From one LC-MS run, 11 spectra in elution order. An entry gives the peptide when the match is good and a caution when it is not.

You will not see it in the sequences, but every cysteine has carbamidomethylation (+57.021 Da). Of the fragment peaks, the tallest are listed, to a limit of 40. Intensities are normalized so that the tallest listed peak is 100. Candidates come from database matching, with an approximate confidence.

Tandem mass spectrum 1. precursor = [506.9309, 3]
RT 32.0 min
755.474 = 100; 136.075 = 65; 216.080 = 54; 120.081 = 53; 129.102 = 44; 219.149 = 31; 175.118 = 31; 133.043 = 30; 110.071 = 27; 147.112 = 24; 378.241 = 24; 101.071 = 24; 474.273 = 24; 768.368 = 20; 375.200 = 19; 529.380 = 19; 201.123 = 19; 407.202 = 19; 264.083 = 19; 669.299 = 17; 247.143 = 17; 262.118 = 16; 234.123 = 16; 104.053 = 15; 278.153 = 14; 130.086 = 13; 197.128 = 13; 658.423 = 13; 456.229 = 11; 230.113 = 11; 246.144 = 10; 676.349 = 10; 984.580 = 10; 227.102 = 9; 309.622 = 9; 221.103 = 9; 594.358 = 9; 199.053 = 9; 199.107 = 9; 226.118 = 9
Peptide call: no reliable match

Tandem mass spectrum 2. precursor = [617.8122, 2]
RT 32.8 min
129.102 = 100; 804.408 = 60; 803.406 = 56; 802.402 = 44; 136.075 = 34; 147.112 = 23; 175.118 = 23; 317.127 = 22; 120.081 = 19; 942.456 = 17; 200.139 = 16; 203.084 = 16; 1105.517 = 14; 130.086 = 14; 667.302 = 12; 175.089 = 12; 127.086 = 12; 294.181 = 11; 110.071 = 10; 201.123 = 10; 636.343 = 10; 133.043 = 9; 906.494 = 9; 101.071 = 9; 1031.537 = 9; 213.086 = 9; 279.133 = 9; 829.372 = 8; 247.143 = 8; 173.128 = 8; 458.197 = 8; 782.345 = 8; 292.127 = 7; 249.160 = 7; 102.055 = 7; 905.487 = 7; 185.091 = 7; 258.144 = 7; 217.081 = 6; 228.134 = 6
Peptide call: KYLEENYFK via the M+1 peak
Estimated confidence: very high
Assignments: 129.102 -> y1-H2O, 136.075 -> imm Y, 147.112 -> y1, 120.081 -> imm F, 942.456 -> y7, 1105.517 -> y8, 130.086 -> y1-NH3, 294.181 -> y2, 829.372 -> y6, 102.055 -> imm E

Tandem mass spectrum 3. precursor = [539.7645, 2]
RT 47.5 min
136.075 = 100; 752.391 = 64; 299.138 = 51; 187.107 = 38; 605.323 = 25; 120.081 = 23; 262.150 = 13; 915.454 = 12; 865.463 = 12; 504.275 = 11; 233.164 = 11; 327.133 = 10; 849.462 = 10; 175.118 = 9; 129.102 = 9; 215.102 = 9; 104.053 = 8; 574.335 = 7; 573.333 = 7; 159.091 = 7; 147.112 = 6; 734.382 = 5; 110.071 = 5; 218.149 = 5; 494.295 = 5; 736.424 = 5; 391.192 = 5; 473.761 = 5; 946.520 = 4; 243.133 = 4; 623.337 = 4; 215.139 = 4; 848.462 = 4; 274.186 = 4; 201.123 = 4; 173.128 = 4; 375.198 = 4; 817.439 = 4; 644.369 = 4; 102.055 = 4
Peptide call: YYFTLESR
Estimated confidence: very high
Assignments: 136.075 -> imm Y, 752.391 -> y6, 299.138 -> a2, 605.323 -> y5, 120.081 -> imm F, 262.150 -> y2, 915.454 -> y7, 504.275 -> y4, 327.133 -> b2, 175.118 -> y1, 734.382 -> y6-H2O, 391.192 -> y3, 243.133 -> int LE, 215.139 -> int TL, 102.055 -> imm E

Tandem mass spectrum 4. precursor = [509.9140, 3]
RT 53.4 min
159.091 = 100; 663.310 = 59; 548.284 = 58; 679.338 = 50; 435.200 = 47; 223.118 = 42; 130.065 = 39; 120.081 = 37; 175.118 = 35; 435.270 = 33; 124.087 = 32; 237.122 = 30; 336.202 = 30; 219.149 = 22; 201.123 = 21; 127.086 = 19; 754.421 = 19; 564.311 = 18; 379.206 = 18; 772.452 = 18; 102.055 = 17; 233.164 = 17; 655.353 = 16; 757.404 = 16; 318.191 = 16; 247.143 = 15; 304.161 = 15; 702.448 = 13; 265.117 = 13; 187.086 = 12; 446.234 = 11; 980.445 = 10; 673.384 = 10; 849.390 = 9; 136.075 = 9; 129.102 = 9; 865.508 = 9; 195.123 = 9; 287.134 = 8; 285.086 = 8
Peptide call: not identified

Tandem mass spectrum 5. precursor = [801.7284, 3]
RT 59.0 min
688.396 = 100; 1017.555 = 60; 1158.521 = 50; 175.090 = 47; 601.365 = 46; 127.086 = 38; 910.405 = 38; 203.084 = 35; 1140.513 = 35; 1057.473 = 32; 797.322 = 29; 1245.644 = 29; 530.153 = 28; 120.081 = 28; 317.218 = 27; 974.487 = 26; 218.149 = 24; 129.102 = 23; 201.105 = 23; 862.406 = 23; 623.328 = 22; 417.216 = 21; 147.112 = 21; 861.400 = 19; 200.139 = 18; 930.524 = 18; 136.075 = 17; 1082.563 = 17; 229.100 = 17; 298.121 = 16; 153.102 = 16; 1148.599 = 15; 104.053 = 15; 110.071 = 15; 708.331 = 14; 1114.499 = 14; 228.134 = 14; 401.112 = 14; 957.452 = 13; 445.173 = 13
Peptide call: AMAE(me)EQHVFTPMSELSGQVVAK
Estimated confidence: very low
Alternative assignments: AMAEE(me)QHVFTPMSELSGQVVAK - very low
The doubt is over which residue is modified.
Assignments under the best match: 688.396 -> y7, 1017.555 -> y10, 1158.521 -> b10, 175.090 -> a2, 601.365 -> y6, 910.405 -> b8, 203.084 -> b2, 1140.513 -> b10-H2O, 1057.473 -> b9, 1245.644 -> y12, 120.081 -> imm F, 317.218 -> y3, 218.149 -> y2, 129.102 -> y1-H2O, 201.105 -> int PM-CO, 623.328 -> y12++, 147.112 -> y1, 200.139 -> y2-H2O, 930.524 -> y9, 229.100 -> int PM, 1148.599 -> y11, 104.053 -> imm M, 110.071 -> imm H, 228.134 -> int QV, 445.173 -> int PMSE

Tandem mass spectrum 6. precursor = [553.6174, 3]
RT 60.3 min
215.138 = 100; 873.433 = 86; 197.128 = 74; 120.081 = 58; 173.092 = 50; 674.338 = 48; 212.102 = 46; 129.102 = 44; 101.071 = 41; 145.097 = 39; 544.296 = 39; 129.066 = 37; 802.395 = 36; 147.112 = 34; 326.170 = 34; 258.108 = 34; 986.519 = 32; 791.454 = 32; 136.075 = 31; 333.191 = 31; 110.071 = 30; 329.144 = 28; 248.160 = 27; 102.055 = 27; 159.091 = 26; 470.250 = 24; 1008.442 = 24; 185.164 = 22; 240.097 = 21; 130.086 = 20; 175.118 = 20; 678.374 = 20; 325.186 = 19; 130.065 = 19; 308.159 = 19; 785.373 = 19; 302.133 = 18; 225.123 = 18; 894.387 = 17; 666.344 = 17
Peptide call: EITAEQIAQGFHWK via the M+1 peak
Estimated confidence: very high
Assignments: 215.138 -> a2, 873.433 -> y7, 120.081 -> imm F, 173.092 -> int TA, 674.338 -> y5, 129.102 -> y1-H2O, 101.071 -> imm Q, 145.097 -> int TA-CO, 802.395 -> y6, 147.112 -> y1, 326.170 -> b3-H2O, 258.108 -> int EQ, 986.519 -> y8, 333.191 -> y2, 110.071 -> imm H, 329.144 -> int AEQ, 102.055 -> a1, 159.091 -> imm W, 470.250 -> y3, 240.097 -> int EQ-H2O, 130.086 -> y1-NH3, 785.373 -> y6-NH3, 302.133 -> int TAE, 225.123 -> b2-H2O

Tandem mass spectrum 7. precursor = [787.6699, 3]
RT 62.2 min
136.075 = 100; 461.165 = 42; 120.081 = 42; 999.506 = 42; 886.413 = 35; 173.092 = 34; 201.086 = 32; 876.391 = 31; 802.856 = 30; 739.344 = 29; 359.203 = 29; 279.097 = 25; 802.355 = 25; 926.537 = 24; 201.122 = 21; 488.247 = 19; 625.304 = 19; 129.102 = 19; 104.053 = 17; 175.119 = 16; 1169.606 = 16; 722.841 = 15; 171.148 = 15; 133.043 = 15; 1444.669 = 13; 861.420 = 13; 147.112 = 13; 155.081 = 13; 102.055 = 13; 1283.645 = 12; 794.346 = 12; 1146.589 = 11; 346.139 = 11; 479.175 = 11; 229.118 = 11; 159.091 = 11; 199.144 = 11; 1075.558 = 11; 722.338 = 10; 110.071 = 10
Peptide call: EAYDMFCCNGILFNHESPR via the M+1 peak
Estimated confidence: high
Assignments: 136.075 -> imm Y, 461.165 -> b4-H2O, 120.081 -> imm F, 999.506 -> y8, 886.413 -> y7, 173.092 -> a2, 201.086 -> b2, 802.856 -> y13++ M+1, 739.344 -> y6, 359.203 -> y3, 279.097 -> int YD, 802.355 -> y13++, 488.247 -> y4, 625.304 -> y5, 104.053 -> imm M, 175.119 -> y1, 1169.606 -> y10, 722.841 -> y12++ M+1, 133.043 -> imm C(cam), 102.055 -> a1, 1283.645 -> y11, 346.139 -> b3-H2O, 479.175 -> b4, 722.338 -> y12++, 110.071 -> imm H

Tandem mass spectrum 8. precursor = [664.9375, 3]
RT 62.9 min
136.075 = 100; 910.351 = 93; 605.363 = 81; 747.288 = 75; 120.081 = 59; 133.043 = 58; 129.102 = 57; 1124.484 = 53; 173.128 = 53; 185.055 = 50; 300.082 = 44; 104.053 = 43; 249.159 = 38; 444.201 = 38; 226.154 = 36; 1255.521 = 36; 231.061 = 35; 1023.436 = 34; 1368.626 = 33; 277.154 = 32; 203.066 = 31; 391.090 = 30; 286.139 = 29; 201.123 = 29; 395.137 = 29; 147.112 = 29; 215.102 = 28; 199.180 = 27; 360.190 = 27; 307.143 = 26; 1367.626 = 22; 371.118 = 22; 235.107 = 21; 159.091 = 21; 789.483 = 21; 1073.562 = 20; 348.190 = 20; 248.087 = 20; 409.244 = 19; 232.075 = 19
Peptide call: DDCAYLMTLYGMDHCK
Estimated confidence: moderate
Assignments: 136.075 -> imm Y, 910.351 -> y7, 747.288 -> y6, 133.043 -> imm C(cam), 129.102 -> y1-H2O, 1124.484 -> y9, 104.053 -> imm M, 249.159 -> int YL-CO, 444.201 -> y3, 1255.521 -> y10, 231.061 -> b2, 1023.436 -> y8, 277.154 -> int YL, 203.066 -> a2, 391.090 -> b3, 395.137 -> int CAY, 147.112 -> y1, 307.143 -> y2, 235.107 -> int AY, 348.190 -> int AYL, 232.075 -> int CA

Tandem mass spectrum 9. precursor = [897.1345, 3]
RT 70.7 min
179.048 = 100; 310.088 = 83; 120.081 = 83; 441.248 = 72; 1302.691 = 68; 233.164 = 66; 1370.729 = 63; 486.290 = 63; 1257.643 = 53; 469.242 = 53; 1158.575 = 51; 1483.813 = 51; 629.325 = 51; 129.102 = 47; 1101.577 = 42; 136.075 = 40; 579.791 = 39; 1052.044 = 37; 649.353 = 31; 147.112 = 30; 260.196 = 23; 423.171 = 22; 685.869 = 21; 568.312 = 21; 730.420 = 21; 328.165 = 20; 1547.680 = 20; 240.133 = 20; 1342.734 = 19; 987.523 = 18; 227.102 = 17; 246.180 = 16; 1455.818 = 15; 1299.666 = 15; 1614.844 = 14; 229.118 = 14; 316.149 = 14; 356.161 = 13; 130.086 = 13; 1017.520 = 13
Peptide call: EPFIVESVEVEKPDGSVVVYPELK via the M+1 peak
Estimated confidence: high
Assignments: 120.081 -> imm F, 1302.691 -> y12, 486.290 -> y4, 469.242 -> b4-H2O, 129.102 -> y1-H2O, 1101.577 -> y20++, 136.075 -> imm Y, 1052.044 -> y19++, 649.353 -> y5, 147.112 -> y1, 260.196 -> y2, 568.312 -> b5-H2O, 987.523 -> y18++, 227.102 -> b2, 316.149 -> int VES, 356.161 -> b3-H2O, 130.086 -> y1-NH3

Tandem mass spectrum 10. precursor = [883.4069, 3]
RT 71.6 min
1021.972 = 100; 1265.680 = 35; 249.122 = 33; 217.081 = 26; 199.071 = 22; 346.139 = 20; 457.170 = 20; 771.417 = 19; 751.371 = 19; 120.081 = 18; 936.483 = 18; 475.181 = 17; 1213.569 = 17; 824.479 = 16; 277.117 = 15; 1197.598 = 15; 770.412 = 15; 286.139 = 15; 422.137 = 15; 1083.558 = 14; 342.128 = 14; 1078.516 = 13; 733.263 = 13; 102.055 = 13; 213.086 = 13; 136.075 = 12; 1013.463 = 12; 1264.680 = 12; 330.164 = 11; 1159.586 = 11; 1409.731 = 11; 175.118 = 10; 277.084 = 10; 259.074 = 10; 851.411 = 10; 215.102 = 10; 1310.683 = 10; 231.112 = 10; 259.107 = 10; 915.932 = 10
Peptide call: unknown

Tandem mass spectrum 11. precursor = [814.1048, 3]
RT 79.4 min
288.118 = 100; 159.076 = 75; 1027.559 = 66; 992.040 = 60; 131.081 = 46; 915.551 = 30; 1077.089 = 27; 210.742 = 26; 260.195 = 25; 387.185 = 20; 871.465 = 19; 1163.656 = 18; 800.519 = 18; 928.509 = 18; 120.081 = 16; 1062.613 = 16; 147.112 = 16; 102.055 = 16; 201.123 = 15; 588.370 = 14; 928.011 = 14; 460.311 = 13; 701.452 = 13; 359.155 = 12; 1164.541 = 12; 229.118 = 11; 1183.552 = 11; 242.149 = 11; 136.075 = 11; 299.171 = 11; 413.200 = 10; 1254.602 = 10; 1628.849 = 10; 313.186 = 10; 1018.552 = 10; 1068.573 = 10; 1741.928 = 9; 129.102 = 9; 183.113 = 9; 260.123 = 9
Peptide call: SAEVAGAIIDGASLTFDVLQTVLK plus a sodium ion in place of a proton (+21.982 Da), site not determined
Estimated confidence: high
Assignments: 288.118 -> b3, 159.076 -> b2, 1027.559 -> y20++, 992.040 -> y19++, 131.081 -> a2, 915.551 -> y8, 1077.089 -> y21++, 260.195 -> y2, 387.185 -> b4, 871.465 -> y16++, 1163.656 -> y10, 800.519 -> y7, 928.509 -> y17++ M+1, 120.081 -> imm F, 1062.613 -> y9, 147.112 -> y1, 102.055 -> imm E, 201.123 -> int SL, 588.370 -> y5, 928.011 -> y17++, 460.311 -> y4, 701.452 -> y6, 1164.541 -> b13, 229.118 -> int EV, 242.149 -> int LQ, 299.171 -> int VAGA, 1628.849 -> y15, 313.186 -> int AGAI, 1018.552 -> y20-H2O++, 1068.573 -> y21-NH3++, 1741.928 -> y16, 129.102 -> y1-H2O, 183.113 -> int SL-H2O, 260.123 -> a3

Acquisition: The sample material stems from Actinia fragacea. Experimental condition: material: nematocysts; extract: SDT buffer protein extract, trypsin digest. The protease used was trypsin. Instrument: Q Exactive HF.